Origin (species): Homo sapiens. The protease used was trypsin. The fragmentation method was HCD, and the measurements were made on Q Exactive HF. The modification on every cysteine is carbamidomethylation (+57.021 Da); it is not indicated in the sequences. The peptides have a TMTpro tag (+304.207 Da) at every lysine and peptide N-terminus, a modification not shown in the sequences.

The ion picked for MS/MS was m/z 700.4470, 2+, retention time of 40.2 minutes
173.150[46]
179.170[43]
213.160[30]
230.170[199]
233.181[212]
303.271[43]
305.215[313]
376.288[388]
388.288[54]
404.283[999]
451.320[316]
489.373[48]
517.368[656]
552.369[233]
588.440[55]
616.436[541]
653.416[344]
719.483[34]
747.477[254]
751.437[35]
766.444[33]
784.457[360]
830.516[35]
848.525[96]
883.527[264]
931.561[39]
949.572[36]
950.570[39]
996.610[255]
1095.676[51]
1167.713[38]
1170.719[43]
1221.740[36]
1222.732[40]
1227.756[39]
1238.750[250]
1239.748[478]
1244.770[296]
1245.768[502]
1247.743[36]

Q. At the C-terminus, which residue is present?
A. K (lysine).

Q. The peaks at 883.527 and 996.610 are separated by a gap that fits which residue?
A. The gap is 113.083, which matches leucine or isoleucine (L/I), residue mass 113.084.

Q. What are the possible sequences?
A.
1. VIVMTTK, firm, 99%

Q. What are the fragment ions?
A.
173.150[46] [unknown]
179.170[43] [unknown]
213.160[30] [internal IV]
230.170[199] [unknown]
233.181[212] [unknown]
303.271[43] [unknown]
305.215[313] [intact tag]
376.288[388] [a1]
388.288[54] [unknown]
404.283[999] [b1]
451.320[316] [y1]
489.373[48] [a2]
517.368[656] [b2]
552.369[233] [y2]
588.440[55] [a3]
616.436[541] [b3]
653.416[344] [y3]
719.483[34] [a4]
747.477[254] [b4]
751.437[35] [unknown]
766.444[33] [y4-H2O]
784.457[360] [y4]
830.516[35] [b5-H2O]
848.525[96] [b5]
883.527[264] [y5]
931.561[39] [b6-H2O]
949.572[36] [b6]
950.570[39] [b6 13C]
996.610[255] [y6]
1095.676[51] [unknown]
1167.713[38] [unknown]
1170.719[43] [unknown]
1221.740[36] [unknown]
1222.732[40] [unknown]
1227.756[39] [unknown]
1238.750[250] [unknown]
1239.748[478] [unknown]
1244.770[296] [unknown]
1245.768[502] [unknown]
1247.743[36] [unknown]